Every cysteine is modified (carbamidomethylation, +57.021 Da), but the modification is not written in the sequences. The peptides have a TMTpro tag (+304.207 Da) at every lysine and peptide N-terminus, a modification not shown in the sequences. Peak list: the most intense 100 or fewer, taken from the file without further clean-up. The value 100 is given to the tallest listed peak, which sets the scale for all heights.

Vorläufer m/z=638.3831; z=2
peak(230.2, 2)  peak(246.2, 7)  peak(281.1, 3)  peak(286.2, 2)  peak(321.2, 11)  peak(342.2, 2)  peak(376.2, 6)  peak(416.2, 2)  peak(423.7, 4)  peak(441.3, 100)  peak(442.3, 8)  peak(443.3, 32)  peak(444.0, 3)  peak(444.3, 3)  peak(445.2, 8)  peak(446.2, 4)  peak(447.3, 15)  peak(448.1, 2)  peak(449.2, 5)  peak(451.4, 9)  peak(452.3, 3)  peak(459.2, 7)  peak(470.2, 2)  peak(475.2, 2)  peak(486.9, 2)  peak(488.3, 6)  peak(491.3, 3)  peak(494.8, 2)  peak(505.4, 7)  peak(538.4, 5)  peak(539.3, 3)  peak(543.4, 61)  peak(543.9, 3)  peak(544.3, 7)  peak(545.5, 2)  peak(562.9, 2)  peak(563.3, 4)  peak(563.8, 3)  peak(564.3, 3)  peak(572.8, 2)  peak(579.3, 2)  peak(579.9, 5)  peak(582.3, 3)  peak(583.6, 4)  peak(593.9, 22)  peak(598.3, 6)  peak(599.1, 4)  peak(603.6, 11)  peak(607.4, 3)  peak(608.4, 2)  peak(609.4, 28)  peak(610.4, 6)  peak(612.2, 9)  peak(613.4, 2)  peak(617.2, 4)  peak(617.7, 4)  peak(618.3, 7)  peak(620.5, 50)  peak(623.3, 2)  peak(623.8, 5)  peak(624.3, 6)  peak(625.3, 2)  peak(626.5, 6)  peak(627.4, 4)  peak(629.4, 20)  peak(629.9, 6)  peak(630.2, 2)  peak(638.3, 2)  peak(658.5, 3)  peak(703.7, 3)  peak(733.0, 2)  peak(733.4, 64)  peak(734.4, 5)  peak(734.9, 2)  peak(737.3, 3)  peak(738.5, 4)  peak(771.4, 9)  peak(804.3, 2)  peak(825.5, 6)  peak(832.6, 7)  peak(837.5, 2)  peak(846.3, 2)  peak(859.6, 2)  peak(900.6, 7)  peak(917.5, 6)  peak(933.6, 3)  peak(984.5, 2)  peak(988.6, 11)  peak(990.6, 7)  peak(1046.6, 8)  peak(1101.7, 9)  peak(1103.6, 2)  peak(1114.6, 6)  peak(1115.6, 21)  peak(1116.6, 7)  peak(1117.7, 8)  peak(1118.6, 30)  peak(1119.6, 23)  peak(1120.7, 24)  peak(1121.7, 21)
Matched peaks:
543.4 y5+
658.5 y6+
771.4 y7+
376.2 b1+
505.4 b2+
733.4 b4+
917.5 b6+
988.6 b7+
1101.7 b8+
342.2 y3-NH3+
629.4 precursor-H2O++
734.4 b4+ iso1
Proposed peptide: AEIDLAALR
Confidence: high, 99%
Chemical formula: C50[13C]7H99N13[15N]2O17; Cleavages seen: 7 of 8; Residues the ladder does not order: L5-A6

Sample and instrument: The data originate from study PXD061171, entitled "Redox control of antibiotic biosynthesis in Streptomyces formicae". The sample was obtained from Streptomyces formicae. Experimental condition: material: whole-cell biomass; medium: SFM agar; time: 5 days growth. Protease for the digest: trypsin. Instrument: Orbitrap Eclipse; fragmentation: CID. The fragment scans are low resolution (about ±0.5 m/z).